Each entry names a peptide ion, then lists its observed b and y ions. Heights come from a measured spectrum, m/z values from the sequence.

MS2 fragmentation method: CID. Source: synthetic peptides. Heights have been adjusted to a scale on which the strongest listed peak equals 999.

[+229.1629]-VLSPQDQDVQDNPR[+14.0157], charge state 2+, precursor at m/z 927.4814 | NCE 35
286.187: I = 30 "y(2)"
329.239: I = 280 "b(1)"
400.230: I = 480 "y(3)"
442.323: I = 350 "b(2)"
515.257: I = 30 "y(4)"
529.355: I = 509 "b(3)"
626.407: I = 30 "b(4)"
643.316: I = 60 "y(5)"
663.308: I = 50 "y(11)++"
742.384: I = 679 "y(6)"
754.466: I = 90 "b(5)"
857.411: I = 90 "y(7)"
869.493: I = 999 "b(6)"
985.470: I = 629 "y(8)"
997.552: I = 80 "b(7)"
1100.497: I = 110 "y(9)"
1112.578: I = 629 "b(8)"
1211.647: I = 160 "b(9)"
1228.555: I = 40 "y(10)"
1325.608: I = 839 "y(11)"
1339.706: I = 80 "b(10)"
1412.640: I = 420 "y(12)"
1454.732: I = 729 "b(11)"
1525.724: I = 390 "y(13)"
1568.775: I = 140 "b(12)"
1665.828: I = 20 "b(13)"

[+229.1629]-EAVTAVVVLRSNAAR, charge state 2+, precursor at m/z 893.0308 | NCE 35
317.193: I = 31 "y(3)"
359.213: I = 224 "b(1)"
394.230: I = 31 "y(7)++"
430.250: I = 265 "b(2)"
431.236: I = 71 "y(4)"
443.764: I = 20 "y(8)++"
493.299: I = 31 "y(9)++"
518.268: I = 163 "y(5)"
529.318: I = 265 "b(3)"
542.833: I = 31 "y(10)++"
578.352: I = 31 "y(11)++"
628.875: I = 10 "y(12)++"
630.366: I = 235 "b(4)"
634.400: I = 133 "b(10)++"
674.369: I = 71 "y(6)"
677.916: I = 41 "b(11)++"
678.410: I = 92 "y(13)++"
701.403: I = 316 "b(5)"
713.928: I = 999 "y(14)++"
734.938: I = 133 "b(12)++"
770.456: I = 163 "b(13)++"
787.453: I = 102 "y(7)"
800.472: I = 438 "b(6)"
805.975: I = 275 "b(14)++"
886.522: I = 20 "y(8)"
899.540: I = 153 "b(7)"
985.590: I = 71 "y(9)"
998.608: I = 214 "b(8)"
1084.659: I = 61 "y(10)"
1111.692: I = 92 "b(9)"
1155.696: I = 51 "y(11)"
1256.743: I = 92 "y(12)"
1267.794: I = 112 "b(10)"
1355.812: I = 31 "y(13)"
1426.849: I = 41 "y(14)"
1468.869: I = 41 "b(12)"
1539.906: I = 41 "b(13)"
1610.943: I = 316 "b(14)"

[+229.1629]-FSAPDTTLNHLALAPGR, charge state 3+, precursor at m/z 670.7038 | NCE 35
329.193: I = 200 "y(3)"
349.221: I = 10 "y(7)++"
377.239: I = 80 "b(1)"
400.230: I = 260 "y(4)"
417.751: I = 110 "y(8)++"
464.271: I = 40 "b(2)"
474.772: I = 789 "y(9)++"
513.314: I = 400 "y(5)"
531.314: I = 60 "y(10)++"
535.308: I = 150 "b(3)"
581.838: I = 30 "y(11)++"
584.352: I = 999 "y(6)"
632.361: I = 739 "b(4)"
657.338: I = 869 "b(10)++"
689.875: I = 80 "y(13)++"
697.436: I = 519 "y(7)"
713.880: I = 669 "b(11)++"
738.402: I = 60 "y(14)++"
747.387: I = 490 "b(5)"
749.399: I = 609 "b(12)++"
773.920: I = 20 "y(15)++"
805.941: I = 420 "b(13)++"
817.436: I = 70 "y(16)++"
834.494: I = 200 "y(8)"
841.459: I = 310 "b(14)++"
848.435: I = 80 "b(6)"
889.986: I = 80 "b(15)++"
918.496: I = 60 "b(16)++"
948.537: I = 200 "y(9)"
949.483: I = 210 "b(7)"
1061.621: I = 20 "y(10)"
1062.567: I = 130 "b(8)"
1162.669: I = 10 "y(11)"
1176.610: I = 180 "b(9)"

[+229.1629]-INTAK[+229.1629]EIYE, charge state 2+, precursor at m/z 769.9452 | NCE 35
343.254: I = 90 "b(1)"
457.297: I = 50 "b(2)"
493.824: I = 100 "b(5)++"
558.345: I = 739 "b(3)"
598.822: I = 50 "y(8)++"
614.887: I = 999 "b(7)++"
629.382: I = 40 "b(4)"
696.419: I = 719 "b(8)++"
910.508: I = 70 "y(5)"
981.545: I = 70 "y(6)"
986.640: I = 10 "b(5)"
1082.593: I = 60 "y(7)"
1115.682: I = 20 "b(6)"
1196.636: I = 230 "y(8)"
1228.767: I = 20 "b(7)"